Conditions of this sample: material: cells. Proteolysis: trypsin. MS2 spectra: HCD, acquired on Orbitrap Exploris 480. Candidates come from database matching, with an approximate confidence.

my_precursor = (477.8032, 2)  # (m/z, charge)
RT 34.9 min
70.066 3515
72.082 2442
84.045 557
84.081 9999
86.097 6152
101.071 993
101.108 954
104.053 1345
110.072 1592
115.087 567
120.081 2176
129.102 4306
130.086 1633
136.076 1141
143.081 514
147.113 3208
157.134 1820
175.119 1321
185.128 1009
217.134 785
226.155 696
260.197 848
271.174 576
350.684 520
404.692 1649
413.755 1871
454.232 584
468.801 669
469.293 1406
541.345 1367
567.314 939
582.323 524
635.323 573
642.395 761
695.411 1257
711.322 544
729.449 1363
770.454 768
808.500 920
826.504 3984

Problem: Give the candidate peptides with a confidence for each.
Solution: KPGVEALLK [very high, 99%]

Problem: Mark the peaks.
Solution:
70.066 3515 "imm P"
72.082 2442 "imm V"
84.045 557 "imm E-H2O"
84.081 9999 "imm K-NH3"
86.097 6152 "imm L/I"
101.071 993 "n/a"
101.108 954 "a1"
104.053 1345 "n/a"
110.072 1592 "n/a"
115.087 567 "n/a"
120.081 2176 "n/a"
129.102 4306 "y1-H2O"
130.086 1633 "y1-NH3"
136.076 1141 "n/a"
143.081 514 "n/a"
147.113 3208 "y1"
157.134 1820 "int. AL-CO"
175.119 1321 "n/a"
185.128 1009 "int. AL"
217.134 785 "n/a"
226.155 696 "b2"
260.197 848 "y2"
271.174 576 "n/a"
350.684 520 "n/a"
404.692 1649 "n/a"
413.755 1871 "y8^2"
454.232 584 "int. PGVEA"
468.801 669 "prec-H2O^2"
469.293 1406 "prec-NH3^2"
541.345 1367 "n/a"
567.314 939 "int. PGVEAL"
582.323 524 "b6"
635.323 573 "n/a"
642.395 761 "n/a"
695.411 1257 "b7"
711.322 544 "n/a"
729.449 1363 "y7"
770.454 768 "n/a"
808.500 920 "b8"
826.504 3984 "y8"

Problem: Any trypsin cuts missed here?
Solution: There are none.

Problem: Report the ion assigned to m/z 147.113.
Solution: The ion y1 accounts for m/z 147.113: the last residue (K), charge 1+.

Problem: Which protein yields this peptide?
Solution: Peptidyl-dipeptidase Dcp, Metallo peptidase, MEROPS family M03A (Pden_1944, A1B3E3), residues 661 to 669.

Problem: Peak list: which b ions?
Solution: b2, b6, b7 and b8.